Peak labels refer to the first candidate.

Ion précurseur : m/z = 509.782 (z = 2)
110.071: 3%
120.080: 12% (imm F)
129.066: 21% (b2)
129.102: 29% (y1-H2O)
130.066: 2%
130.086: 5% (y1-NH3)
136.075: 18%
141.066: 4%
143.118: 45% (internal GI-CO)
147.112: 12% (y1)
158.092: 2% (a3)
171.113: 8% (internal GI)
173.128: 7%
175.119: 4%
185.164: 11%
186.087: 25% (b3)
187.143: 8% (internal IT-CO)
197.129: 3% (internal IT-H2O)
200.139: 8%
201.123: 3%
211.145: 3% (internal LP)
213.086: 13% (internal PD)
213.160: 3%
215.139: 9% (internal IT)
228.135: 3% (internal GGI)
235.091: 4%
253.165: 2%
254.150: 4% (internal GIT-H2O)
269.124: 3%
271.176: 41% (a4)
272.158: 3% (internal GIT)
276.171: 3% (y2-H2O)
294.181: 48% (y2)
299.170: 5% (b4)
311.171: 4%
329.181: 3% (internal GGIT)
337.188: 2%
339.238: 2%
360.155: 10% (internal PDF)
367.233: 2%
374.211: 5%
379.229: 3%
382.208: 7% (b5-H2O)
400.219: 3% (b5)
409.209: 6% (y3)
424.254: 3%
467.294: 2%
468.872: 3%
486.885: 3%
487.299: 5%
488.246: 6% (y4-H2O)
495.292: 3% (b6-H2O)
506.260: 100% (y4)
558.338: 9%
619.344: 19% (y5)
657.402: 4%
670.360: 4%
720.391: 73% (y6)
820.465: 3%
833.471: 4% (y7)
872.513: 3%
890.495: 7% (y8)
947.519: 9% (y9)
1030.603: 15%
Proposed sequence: AGGITLPDFK (prob. 99%)
PTMs: none
Calculated mass: 1017.5495 Da
Share of listed intensity explained: 79%
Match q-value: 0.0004
Protein: LINE-1 retrotransposable element ORF2 protein (O00370)
Position in protein: 867-876
Precursor neutral mass: 1017.549 Da
Residues whose order the peaks leave open: none
Likely interfering peptide: IVGTKPLYVALAQR, charge 3, m/z 510.31; its peaks: 175.119 = y1 | 213.160 = b2 | 374.211 = y3 | 487.299 = y4 | 558.338 = y5 | 657.402 = y6 | 820.465 = y7 | 1030.603 = y9

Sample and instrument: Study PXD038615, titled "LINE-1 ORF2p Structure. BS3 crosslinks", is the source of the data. The sample comes from Homo sapiens. Recombinant full-length ORF2p (expressed in Sf9 insect cells) cross-linked with BS3, digested, analysed by LC-MS/MS on an Orbitrap Exploris 480 for cross-link identification. Recorded for this sample: material: purified full-length ORF2p protein; treatment: BS3 cross-linker. Digestion was done with trypsin. Data were collected with HCD fragmentation on Orbitrap Exploris 480.